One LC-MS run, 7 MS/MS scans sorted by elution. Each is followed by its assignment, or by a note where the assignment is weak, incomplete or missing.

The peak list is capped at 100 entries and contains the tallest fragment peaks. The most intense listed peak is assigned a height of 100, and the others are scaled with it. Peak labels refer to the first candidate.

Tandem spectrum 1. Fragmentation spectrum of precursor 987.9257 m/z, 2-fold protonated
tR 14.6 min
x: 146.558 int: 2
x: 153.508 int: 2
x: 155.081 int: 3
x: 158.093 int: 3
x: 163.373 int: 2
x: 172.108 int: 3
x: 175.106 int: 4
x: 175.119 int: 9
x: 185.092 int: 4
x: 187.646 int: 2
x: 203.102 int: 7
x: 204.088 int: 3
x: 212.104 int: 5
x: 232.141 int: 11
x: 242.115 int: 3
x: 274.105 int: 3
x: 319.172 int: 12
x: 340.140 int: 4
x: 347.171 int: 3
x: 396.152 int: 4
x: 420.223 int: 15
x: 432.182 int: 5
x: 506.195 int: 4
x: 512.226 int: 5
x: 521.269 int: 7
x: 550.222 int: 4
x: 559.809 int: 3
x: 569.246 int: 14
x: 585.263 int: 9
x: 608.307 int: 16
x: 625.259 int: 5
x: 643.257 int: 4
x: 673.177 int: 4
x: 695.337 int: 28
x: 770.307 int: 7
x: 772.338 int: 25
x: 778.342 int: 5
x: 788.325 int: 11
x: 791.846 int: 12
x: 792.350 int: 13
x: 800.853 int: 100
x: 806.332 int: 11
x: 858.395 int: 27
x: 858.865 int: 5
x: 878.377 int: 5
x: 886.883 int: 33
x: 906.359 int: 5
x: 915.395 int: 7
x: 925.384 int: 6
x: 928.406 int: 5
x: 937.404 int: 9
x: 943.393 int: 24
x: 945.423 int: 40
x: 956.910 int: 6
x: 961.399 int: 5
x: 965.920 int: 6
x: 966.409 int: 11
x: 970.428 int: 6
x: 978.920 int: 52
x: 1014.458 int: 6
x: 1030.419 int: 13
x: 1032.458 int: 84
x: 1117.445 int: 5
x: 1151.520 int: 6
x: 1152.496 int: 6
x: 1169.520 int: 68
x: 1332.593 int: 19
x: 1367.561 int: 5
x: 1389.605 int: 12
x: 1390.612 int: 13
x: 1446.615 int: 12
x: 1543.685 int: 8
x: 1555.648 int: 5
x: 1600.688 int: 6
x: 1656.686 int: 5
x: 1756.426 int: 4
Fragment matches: int GP 155.08; y1-NH3 158.09; a2 175.11; y1 175.12; b2-H2O 185.09; b2 203.10; int GPG 212.10; y2 232.14; b3-H2O 242.12; int TGD 274.11; y3 319.17; y4 420.22; int PGGYH 512.23; y5 521.27; b12-H2O^2+ 550.22; y11^2+ 585.26; y6 608.31; b8-H2O 625.26; b8 643.26; y7 695.34; y15^2+ 772.34; a9 778.34; b9-H2O 788.33; y16-H2O^2+ 791.85; y16-NH3^2+ 792.35; y16^2+ 800.85; b9 806.33; y8 858.40; y18-NH3^2+ 878.38; y18^2+ 886.88; a10 915.40; b10-H2O 925.38; y9-NH3 928.41; y19^2+ 937.40; b10 943.39; y9 945.42; p-H2O^2+ 978.92; y10-H2O 1014.46; b11 1030.42; y10 1032.46; b12 1117.45; y11-H2O 1151.52; y11-NH3 1152.50; y11 1169.52; y12 1332.59; b14 1367.56; y13 1389.61; y13 isotope 1390.61; y14 1446.62; y15 1543.69; b16 1555.65; y16 1600.69; b17 1656.69
Sequence: TTGDGPGGYHSSYSSTTSGR (almost certain, 99%)

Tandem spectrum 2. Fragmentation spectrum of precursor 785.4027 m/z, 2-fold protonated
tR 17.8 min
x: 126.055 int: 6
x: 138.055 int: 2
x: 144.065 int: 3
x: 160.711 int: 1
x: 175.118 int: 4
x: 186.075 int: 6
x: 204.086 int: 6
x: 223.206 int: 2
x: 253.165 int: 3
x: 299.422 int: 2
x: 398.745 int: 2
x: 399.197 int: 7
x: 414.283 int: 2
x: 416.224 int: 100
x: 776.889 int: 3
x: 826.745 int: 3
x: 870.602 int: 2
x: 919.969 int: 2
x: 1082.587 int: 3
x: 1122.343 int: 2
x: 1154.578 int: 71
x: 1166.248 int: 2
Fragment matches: y1 175.12; b2-NH3 253.17; y4-NH3 399.20; y4 416.22; p-NH3^2+ 776.89; b10 1154.58
Sequence: LREEANVVQDPGSR (about even, 60%)

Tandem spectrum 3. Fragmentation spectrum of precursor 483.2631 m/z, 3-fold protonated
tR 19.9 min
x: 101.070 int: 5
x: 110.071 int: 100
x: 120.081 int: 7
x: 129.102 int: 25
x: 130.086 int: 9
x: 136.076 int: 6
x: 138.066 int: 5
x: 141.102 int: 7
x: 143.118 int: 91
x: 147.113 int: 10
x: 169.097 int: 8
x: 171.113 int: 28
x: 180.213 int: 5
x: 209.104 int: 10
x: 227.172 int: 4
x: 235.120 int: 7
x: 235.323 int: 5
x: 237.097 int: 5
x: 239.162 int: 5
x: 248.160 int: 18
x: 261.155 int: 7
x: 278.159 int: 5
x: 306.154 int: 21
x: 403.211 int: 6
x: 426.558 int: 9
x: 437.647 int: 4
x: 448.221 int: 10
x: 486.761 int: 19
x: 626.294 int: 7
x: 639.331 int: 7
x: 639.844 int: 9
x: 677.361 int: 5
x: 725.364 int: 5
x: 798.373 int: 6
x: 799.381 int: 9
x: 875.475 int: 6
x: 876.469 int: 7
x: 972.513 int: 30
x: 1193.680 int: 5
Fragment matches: Imm-Q 101.07; Imm-H 110.07; y1-H2O 129.10; y1-NH3 130.09; int PA-CO 141.10; a2 143.12; y1 147.11; int PA 169.10; b2 171.11; int AH 209.10; int HP 235.12; y2 248.16; b6-H2O^2+ 278.16; int PAH 306.15; int PAHP 403.21; y12^3+ 426.56; y9^2+ 486.76; int PPTAQM 626.29; y12^2+ 639.33; y6 677.36; y8 875.48; y9 972.51
Sequence: AVPAHPPTAQMVTK (highly likely, 90%)

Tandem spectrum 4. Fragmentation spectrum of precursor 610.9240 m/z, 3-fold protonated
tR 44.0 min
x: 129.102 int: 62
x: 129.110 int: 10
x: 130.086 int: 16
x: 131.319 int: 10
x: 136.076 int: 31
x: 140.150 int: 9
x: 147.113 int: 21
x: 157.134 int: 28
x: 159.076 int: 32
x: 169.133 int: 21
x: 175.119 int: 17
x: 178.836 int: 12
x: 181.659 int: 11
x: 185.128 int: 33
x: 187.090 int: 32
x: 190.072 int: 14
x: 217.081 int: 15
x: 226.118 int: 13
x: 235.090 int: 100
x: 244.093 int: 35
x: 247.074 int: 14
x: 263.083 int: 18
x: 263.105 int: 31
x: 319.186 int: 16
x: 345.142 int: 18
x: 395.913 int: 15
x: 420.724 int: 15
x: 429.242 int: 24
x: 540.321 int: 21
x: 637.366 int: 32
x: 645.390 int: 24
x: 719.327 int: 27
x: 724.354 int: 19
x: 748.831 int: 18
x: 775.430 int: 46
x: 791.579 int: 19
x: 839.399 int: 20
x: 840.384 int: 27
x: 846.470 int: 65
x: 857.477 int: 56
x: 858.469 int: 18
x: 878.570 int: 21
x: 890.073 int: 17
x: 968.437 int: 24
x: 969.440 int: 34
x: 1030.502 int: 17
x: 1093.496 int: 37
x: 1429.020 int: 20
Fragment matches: y1-H2O 129.10; y1-NH3 130.09; y1 147.11; a2 235.09; int DGA 244.09; int DTGA 345.14; y8-NH3^2+ 420.72; y8^2+ 429.24; y6 645.39; y14^2+ 719.33; y8 857.48; y10 1093.50
Sequence: C[+45.9877]LMDTGAC[+45.9877]SPDGAELKK (highly likely, 90%)

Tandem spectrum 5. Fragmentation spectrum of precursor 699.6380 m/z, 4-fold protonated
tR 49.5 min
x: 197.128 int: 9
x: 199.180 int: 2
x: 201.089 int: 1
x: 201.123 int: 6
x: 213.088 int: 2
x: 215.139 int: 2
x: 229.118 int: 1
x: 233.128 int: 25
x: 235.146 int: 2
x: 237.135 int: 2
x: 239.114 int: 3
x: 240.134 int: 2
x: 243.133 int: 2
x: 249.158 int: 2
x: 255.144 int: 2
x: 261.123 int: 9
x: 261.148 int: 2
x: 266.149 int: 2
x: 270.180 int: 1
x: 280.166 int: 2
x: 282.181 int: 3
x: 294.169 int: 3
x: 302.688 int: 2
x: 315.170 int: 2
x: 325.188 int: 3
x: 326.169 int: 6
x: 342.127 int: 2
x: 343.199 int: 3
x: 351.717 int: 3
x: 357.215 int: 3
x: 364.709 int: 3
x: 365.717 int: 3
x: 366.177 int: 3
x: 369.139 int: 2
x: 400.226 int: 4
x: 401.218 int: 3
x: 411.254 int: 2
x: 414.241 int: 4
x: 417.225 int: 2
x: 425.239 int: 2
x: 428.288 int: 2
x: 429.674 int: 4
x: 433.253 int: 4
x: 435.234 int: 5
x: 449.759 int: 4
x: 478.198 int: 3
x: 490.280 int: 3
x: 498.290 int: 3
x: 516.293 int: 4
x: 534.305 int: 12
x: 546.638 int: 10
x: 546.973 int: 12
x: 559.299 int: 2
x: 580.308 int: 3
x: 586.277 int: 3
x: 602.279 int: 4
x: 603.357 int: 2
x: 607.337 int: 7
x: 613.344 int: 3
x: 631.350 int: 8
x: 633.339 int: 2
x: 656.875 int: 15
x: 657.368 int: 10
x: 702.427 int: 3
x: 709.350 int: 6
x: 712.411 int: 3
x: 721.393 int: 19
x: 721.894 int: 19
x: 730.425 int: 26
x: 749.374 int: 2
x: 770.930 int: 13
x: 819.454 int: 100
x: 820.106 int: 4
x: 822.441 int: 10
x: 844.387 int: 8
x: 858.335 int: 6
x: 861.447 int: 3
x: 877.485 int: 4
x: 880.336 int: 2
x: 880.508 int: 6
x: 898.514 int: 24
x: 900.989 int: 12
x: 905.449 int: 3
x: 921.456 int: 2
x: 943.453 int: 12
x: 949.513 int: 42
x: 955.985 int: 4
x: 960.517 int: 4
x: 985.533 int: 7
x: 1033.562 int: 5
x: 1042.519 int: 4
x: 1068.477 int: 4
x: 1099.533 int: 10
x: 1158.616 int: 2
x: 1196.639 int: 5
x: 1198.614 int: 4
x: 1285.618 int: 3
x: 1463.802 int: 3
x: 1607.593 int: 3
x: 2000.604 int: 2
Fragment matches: b2 197.13; int VT 201.12; int VE 229.12; int PY-CO 233.13; int VH 237.14; int HT 239.11; int PY 261.12; int PAP 266.15; int PVE 326.17; b7^2+ 365.72; b8^2+ 414.24; int RPY 417.23; int PVEV 425.24; b4 433.25; int PVHT 435.23; b9^2+ 449.76; b10^2+ 498.29; b5-H2O 516.29; b5 534.31; y14^3+ 546.64; y14^3+ isotope 546.97; y5 603.36; y10^2+ 607.34; b6-H2O 613.34; b6 631.35; y16^3+ 633.34; y11^2+ 656.88; a7 702.43; b7-H2O 712.41; y12^2+ 721.39; y12^2+ isotope 721.89; b7 730.43; y13^2+ 770.93; y14^2+ 819.45; b9-H2O 880.51; b9 898.51; y15^2+ 900.99; y16^2+ 949.51; y8 960.52; y18^2+ 1033.56; b11 1158.62; y10-NH3 1196.64
Sequence: VPVHTPVPAPYPVEVPRPYPVTVER (almost certain, 99%)

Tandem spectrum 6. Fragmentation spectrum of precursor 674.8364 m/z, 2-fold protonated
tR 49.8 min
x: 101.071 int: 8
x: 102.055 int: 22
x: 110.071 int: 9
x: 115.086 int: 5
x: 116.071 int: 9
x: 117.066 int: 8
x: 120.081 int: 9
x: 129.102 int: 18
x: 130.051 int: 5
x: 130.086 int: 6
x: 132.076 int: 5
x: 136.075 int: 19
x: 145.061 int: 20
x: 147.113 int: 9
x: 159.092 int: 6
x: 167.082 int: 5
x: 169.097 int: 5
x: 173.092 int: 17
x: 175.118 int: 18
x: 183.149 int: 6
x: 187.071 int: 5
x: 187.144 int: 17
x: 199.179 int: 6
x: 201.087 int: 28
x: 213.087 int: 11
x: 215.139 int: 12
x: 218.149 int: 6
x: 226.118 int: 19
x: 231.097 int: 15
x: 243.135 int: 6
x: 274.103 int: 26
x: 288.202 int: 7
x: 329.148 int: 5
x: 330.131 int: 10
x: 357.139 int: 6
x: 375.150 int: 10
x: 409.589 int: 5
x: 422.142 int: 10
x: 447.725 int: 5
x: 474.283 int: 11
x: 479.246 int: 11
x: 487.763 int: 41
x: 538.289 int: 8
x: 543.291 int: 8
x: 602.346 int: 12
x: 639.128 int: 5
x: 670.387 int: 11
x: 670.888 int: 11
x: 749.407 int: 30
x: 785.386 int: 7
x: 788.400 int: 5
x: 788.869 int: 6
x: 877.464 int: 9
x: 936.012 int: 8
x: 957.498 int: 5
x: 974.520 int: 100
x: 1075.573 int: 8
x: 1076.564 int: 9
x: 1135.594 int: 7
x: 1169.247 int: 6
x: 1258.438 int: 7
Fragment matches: Imm-Q 101.07; Imm-E 102.06; a2 117.07; Imm-F 120.08; b2 145.06; Imm-W 159.09; y1 175.12; int GE 187.07; int ET-H2O 213.09; int PQ 226.12; int ET 231.10; b3 274.10; y2 288.20; b4-H2O 357.14; b4 375.15; y3 474.28; y7-NH3^2+ 479.25; y7^2+ 487.76; y8^2+ 538.29; y4 602.35; y5 749.41; y6 877.46; y7-NH3 957.50; y7 974.52; y8 1075.57
Sequence: SGETPQFQWLR (almost certain, 99%)

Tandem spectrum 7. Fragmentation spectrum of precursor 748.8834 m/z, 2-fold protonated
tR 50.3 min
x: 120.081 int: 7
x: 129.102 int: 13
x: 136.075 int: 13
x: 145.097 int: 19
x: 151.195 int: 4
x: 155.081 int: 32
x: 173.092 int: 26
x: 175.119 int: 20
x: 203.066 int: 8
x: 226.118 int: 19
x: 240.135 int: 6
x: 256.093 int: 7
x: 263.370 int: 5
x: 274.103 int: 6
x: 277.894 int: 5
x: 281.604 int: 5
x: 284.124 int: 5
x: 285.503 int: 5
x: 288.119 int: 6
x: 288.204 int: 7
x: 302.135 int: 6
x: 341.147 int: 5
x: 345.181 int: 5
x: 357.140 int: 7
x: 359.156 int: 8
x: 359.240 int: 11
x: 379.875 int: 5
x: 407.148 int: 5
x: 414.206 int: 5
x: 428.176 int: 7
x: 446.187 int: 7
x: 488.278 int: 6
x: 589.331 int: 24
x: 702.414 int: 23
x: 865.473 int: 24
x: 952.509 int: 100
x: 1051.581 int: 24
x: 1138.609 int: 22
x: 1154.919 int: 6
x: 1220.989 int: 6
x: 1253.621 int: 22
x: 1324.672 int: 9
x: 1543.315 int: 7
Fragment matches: Imm-Y 136.08; a2 145.10; b2-H2O 155.08; b2 173.09; y1 175.12; int DS 203.07; b3-H2O 226.12; int ADS-H2O 256.09; int ADS 274.10; int DSV-H2O 284.12; int TAD 288.12; y2 288.20; int DSV 302.14; b4-H2O 341.15; b4 359.16; y3 359.24; b5-H2O 428.18; b5 446.19; y4 488.28; y5 589.33; y6 702.41; y7 865.47; y8 952.51; y9 1051.58; y10 1138.61; y12 1324.67
Sequence: ATADSVSYLTEAIR (almost certain, 99%)

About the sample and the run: Species sampled: Diaphorina citri. enzyme=trypsin. Instrument = Q Exactive.